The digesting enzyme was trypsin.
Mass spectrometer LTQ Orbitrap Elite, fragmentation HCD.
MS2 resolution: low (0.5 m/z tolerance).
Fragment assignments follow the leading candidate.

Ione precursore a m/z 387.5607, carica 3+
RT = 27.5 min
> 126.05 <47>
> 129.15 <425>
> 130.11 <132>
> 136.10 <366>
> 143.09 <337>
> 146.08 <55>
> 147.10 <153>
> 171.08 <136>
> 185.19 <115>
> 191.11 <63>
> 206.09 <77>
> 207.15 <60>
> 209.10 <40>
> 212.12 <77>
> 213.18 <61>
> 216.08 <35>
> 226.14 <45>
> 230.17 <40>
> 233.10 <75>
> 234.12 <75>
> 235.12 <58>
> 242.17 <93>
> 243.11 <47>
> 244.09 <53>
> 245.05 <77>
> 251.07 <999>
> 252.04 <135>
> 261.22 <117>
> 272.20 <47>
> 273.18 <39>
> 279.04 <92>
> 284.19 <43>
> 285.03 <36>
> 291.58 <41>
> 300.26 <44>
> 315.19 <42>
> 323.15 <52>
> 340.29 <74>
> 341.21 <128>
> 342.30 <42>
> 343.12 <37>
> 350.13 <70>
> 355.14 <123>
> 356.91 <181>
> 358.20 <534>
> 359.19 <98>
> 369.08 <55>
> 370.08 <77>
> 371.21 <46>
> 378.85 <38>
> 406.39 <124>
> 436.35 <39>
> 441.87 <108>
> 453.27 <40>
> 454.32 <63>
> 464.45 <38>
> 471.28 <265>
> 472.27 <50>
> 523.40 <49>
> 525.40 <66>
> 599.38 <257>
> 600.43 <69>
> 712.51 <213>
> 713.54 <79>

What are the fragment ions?
147.10: y1
261.22: y2
358.20: y3
471.28: y4
599.38: y5
300.26: y5++
712.51: y6
356.91: y6++
406.39: y7++
523.40: y9++
279.04: b2
350.13: b3
129.15: y1-H2O
244.09: y2-NH3
341.21: y3-NH3
453.27: y4-H2O
251.07: a2
441.87: y8++ or b8-H2O++
136.10: immonium Y
359.19: y3 13C
472.27: y4 13C
600.43: y5 13C
713.54: y6 13C

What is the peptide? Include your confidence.
DYAVIKLPNK (confidence 0.99)

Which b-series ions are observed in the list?
b2 and b3.